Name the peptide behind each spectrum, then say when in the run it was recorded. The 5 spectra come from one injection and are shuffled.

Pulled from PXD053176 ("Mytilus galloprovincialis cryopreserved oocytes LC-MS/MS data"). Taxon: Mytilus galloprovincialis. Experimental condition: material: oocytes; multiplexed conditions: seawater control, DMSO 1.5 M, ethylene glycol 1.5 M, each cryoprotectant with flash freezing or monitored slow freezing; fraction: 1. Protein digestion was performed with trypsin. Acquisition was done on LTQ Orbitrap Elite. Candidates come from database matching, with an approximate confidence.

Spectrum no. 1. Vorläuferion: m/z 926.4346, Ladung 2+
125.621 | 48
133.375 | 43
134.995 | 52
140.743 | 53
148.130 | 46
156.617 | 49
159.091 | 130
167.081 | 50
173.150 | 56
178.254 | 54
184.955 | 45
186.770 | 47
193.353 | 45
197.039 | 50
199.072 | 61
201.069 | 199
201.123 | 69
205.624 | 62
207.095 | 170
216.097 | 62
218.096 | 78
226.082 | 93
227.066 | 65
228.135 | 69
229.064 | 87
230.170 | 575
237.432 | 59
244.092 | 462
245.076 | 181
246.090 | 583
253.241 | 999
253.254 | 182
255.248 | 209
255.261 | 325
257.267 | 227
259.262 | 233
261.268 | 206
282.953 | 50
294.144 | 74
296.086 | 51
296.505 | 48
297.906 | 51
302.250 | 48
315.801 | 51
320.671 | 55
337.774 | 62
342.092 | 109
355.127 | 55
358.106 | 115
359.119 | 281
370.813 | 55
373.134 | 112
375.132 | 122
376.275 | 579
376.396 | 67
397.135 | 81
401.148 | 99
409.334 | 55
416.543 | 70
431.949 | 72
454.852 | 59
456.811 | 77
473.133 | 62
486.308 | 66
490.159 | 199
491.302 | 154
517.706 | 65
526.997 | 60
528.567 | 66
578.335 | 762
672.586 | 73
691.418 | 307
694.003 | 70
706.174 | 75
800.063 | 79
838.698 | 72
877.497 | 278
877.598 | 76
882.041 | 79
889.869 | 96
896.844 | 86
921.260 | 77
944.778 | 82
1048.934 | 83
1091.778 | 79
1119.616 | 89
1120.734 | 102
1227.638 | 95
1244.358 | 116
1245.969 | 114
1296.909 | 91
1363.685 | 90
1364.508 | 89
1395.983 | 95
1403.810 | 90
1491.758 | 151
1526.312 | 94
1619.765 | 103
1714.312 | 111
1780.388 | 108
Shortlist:
* MNEDINEEWISDK[TMT6plex], 0.99
Fragment annotation: 578.335 y(3), 246.090 b(2), 376.275 y(1), 230.170 cleaved tag, 691.418 y(4), 359.119 internal NED, 877.497 y(5), 490.159 b(4), 491.302 y(2), 159.091 immonium W, 375.132 b(3), 358.106 b(3)-NH3, 373.134 internal NEE, 229.064 b(2)-NH3, 218.096 a(2), 473.133 b(4)-NH3, 355.127 internal NEE-H2O
Recorded at 121.3 min

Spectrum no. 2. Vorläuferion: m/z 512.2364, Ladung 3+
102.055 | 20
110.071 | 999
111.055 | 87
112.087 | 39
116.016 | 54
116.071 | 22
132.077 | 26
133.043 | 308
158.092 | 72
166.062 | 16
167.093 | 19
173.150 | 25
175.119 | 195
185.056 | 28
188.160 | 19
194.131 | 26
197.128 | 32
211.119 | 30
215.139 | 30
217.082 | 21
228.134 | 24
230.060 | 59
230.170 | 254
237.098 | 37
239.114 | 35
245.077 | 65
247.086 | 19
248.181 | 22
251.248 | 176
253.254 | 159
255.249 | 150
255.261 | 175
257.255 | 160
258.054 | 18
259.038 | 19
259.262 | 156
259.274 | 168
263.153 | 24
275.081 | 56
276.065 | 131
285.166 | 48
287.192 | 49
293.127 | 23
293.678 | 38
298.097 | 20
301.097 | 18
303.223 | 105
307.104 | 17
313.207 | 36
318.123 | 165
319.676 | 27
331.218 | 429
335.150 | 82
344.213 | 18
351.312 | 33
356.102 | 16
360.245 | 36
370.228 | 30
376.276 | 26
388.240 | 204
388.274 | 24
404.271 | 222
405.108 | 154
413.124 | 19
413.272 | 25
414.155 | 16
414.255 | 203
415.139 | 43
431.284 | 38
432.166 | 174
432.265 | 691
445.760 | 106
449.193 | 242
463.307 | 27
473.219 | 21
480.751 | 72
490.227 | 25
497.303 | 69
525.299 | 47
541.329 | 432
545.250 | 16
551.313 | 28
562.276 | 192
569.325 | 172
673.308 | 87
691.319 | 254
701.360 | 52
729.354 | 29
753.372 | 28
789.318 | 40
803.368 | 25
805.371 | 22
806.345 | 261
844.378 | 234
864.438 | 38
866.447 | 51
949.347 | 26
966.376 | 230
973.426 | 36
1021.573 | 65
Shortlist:
* [TMT6plex]-TTHC[Carbamidomethyl]DEINC[Carbamidomethyl]R, 0.99
Fragment annotation: 110.071 immonium H, 432.265 b(2), 541.329 a(3), 331.218 b(1), 133.043 immonium C(cam), 806.345 y(6), 691.319 y(5), 230.170 cleaved tag, 449.193 y(3), 844.378 b(5), 966.376 y(7), 404.271 a(2), 414.255 b(2)-H2O, 175.119 y(1), 562.276 y(4), 432.166 y(3)-NH3, 569.325 b(3), 318.123 y(2)-NH3, 405.108 internal C[Carbamidomethyl]DE, 276.065 internal C[Carbamidomethyl]D, 303.223 a(1), 673.308 y(5)-H2O, 335.150 y(2), 158.092 y(1)-NH3, 245.077 internal DE, 275.081 internal NC[Carbamidomethyl], 701.360 a(4), 285.166 b(3)++, 789.318 y(6)-NH3, 112.087 immonium R-NH3, 973.426 b(6), 239.114 internal TH, 211.119 internal TH-CO, 729.354 b(4), 551.313 b(3)-H2O, 949.347 y(7)-NH3, 228.134 internal IN, 217.082 internal DE-CO, 298.097 internal HC[Carbamidomethyl], 102.055 immonium E, 247.086 internal NC[Carbamidomethyl]-CO, 413.124 internal HC[Carbamidomethyl]D, 545.250 y(4)-NH3
Recorded at 46.7 min

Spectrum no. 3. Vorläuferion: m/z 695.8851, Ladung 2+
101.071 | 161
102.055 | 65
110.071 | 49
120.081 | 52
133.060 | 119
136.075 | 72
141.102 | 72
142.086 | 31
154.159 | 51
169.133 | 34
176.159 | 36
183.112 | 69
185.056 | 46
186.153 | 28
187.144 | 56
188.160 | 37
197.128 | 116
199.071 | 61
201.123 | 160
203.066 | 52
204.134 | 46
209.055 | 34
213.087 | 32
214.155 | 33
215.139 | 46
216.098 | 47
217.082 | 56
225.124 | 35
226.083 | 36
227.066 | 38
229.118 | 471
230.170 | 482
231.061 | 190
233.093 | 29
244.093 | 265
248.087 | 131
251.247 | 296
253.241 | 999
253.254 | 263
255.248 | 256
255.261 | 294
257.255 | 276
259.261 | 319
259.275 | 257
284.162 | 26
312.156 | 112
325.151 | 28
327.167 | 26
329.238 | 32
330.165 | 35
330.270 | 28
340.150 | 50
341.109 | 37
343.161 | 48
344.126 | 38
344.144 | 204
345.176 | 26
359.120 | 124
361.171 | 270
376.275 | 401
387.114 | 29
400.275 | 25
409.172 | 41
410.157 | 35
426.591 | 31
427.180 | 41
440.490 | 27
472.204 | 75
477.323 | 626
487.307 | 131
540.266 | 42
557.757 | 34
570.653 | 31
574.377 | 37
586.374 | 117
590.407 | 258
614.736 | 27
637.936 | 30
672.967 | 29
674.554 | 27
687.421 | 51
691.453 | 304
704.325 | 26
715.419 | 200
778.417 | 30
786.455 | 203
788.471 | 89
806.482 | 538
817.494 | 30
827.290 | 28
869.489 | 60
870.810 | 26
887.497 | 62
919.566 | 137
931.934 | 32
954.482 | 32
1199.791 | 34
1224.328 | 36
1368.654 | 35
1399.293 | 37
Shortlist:
* LDDQIDTLTK[TMT6plex], 0.99
Fragment annotation: 477.323 y(2), 806.482 y(5), 230.170 cleaved tag, 229.118 b(2), 376.275 y(1), 691.453 y(4), 590.407 y(3), 344.144 b(3), 101.071 immonium Q, 201.123 a(2), 919.566 y(6), 359.120 internal DDQ, 312.156 internal IDT-H2O, 788.471 y(5)-H2O, 472.204 b(4), 330.165 internal IDT
Recorded at 103.2 min

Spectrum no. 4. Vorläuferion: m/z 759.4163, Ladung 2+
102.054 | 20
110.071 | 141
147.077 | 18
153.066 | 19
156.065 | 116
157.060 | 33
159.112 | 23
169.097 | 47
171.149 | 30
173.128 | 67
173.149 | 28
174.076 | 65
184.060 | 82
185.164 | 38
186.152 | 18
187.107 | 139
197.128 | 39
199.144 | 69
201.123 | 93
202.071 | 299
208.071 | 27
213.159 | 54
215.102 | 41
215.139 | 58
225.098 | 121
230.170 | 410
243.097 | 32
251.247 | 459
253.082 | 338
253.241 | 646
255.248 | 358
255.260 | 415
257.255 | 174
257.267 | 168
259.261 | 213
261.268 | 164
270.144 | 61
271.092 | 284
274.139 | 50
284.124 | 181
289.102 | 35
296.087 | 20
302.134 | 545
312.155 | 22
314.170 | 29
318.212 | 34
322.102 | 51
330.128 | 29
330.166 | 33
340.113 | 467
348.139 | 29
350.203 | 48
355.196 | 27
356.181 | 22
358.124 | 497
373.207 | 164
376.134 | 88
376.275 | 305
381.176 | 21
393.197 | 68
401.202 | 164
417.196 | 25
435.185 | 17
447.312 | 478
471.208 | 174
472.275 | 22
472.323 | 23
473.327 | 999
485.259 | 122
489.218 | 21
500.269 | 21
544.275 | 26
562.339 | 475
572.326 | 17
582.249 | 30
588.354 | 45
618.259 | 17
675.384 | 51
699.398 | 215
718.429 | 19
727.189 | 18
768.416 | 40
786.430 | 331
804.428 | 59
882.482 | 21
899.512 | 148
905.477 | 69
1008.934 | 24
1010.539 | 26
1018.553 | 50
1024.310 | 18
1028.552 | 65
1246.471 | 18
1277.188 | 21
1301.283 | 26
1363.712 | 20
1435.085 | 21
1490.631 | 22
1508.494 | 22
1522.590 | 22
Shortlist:
* VSDVVLTESDPK[TMT6plex], 0.99
Fragment annotation: 473.327 y(2), 302.134 b(3), 230.170 cleaved tag, 376.275 y(1), 284.124 b(3)-H2O, 401.202 b(4), 373.207 a(4), 187.107 b(2), 905.477 y(6), 804.428 y(5), 675.384 y(4), 1018.553 y(7), 274.139 a(3), 169.097 b(2)-H2O, 588.354 y(3), 314.170 internal DVV, 159.112 a(2), 472.275 a(5), 500.269 b(5), 102.054 immonium E
Recorded at 92.7 min

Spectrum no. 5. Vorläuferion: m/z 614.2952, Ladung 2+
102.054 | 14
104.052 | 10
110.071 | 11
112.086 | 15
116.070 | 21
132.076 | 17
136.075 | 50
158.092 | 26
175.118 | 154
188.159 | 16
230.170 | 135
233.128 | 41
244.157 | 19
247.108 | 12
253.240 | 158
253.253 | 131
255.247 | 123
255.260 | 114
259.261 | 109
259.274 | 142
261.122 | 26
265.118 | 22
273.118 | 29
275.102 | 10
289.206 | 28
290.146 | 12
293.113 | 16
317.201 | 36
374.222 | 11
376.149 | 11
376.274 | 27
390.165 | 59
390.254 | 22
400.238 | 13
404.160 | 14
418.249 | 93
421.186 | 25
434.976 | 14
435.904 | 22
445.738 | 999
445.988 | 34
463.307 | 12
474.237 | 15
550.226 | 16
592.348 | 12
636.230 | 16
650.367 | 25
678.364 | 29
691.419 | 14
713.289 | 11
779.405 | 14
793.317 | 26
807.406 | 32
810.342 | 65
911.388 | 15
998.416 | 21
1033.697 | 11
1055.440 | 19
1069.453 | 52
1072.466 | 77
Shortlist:
* [TMT6plex]-STPYEMDR, 0.99
Fragment annotation: 175.118 y(1), 230.170 cleaved tag, 418.249 b(2), 810.342 y(6), 390.165 internal PYE, 136.075 immonium Y, 317.201 b(1), 807.406 b(5), 678.364 b(4), 273.118 y(2)-NH3, 289.206 a(1), 158.092 y(1)-NH3, 793.317 y(6)-NH3, 421.186 y(3), 650.367 a(4), 390.254 a(2), 550.226 y(4), 636.230 internal PYEMD, 911.388 y(7), 112.086 immonium R-NH3, 404.160 y(3)-NH3, 102.054 immonium E, 400.238 b(2)-H2O, 290.146 y(2), 713.289 y(5), 104.052 immonium M
Recorded at 74.2 min